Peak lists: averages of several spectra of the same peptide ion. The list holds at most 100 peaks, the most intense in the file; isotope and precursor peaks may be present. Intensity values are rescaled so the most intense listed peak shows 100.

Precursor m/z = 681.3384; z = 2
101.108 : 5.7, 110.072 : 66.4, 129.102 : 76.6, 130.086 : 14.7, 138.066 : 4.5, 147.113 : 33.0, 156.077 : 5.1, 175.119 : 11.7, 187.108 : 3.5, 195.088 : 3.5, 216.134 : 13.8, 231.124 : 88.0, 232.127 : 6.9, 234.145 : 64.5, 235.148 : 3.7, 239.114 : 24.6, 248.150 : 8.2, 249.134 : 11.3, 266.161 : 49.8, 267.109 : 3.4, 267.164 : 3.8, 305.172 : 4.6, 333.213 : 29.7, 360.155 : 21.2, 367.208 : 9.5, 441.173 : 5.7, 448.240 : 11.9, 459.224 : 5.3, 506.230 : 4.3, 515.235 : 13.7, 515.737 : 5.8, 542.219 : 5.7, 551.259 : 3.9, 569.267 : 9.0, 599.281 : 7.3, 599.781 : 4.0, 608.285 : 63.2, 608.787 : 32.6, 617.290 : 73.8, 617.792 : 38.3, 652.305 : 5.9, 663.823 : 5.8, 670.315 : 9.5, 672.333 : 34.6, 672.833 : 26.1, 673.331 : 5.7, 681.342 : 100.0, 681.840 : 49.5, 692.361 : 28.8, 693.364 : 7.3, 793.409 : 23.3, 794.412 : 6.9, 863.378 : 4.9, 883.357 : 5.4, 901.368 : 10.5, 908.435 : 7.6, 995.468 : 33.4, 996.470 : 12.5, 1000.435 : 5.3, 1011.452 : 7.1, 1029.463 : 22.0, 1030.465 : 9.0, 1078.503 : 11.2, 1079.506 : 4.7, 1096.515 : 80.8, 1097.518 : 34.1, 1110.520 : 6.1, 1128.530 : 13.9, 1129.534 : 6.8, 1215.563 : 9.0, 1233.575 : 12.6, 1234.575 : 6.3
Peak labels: prec^2 = 681.342 | y10 = 1096.515 | y1-H2O = 129.102 | y11^2 = 617.290 | imm(H) = 110.072 | y2 = 234.145 | b11^2 = 608.285 | b2 = 266.161 | prec^2 13C = 681.840 | y11^2 13C = 617.792 | prec-H2O^2 = 672.333 | y10 13C = 1097.518 | y9 = 995.468 | y1 = 147.113 | b11^2 13C = 608.787 | y3 = 333.213 | y6 = 692.361 | prec-H2O^2 13C = 672.833 | internal HT = 239.114 | y7 = 793.409 | b9 = 1029.463 | internal PFD = 360.155 | y1-NH3 = 130.086 | b10 = 1128.530 | y2-H2O = 216.134 | b9^2 = 515.235 | y11 = 1233.575 | y9 13C = 996.470 | y4 = 448.240 | b2-NH3 = 249.134 | y10-H2O = 1078.503 | b3 = 367.208 | b6 = 670.315 | b9 13C = 1030.465 | b11 = 1215.563 | b5 = 569.267 | b2-H2O = 248.150 | y8 = 908.435 | b11-H2O^2 = 599.281 | y6 13C = 693.364 | b9-H2O = 1011.452 | y7 13C = 794.412 | b10 13C = 1129.534 | y11 13C = 1234.575 | b10-H2O = 1110.520 | b6-H2O = 652.305 | b9^2 13C = 515.737 | a1 = 101.108 | prec-H2O^2 13C2 = 673.331 | internal HTSD = 441.173 | internal PFDV = 459.224 | y10-H2O 13C = 1079.506 | b9-H2O^2 = 506.230 | b11-H2O^2 13C = 599.781 | b5-H2O = 551.259 | b2 13C = 267.164 | y2 13C = 235.148 | internal VS = 187.108
Potential peptides:
1. KHTSDTPFDVSK (prob. 99%)
Chemical formula: C59H92N16O21
Calculated monoisotopic mass: 1360.6623 Da
Cleavages seen: 10 of 11
Taxon: Escherichia coli
Residues the ladder does not order: P7-F8

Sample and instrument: In terms of species, the sample is from Escherichia coli. Fragmentation used: HCD.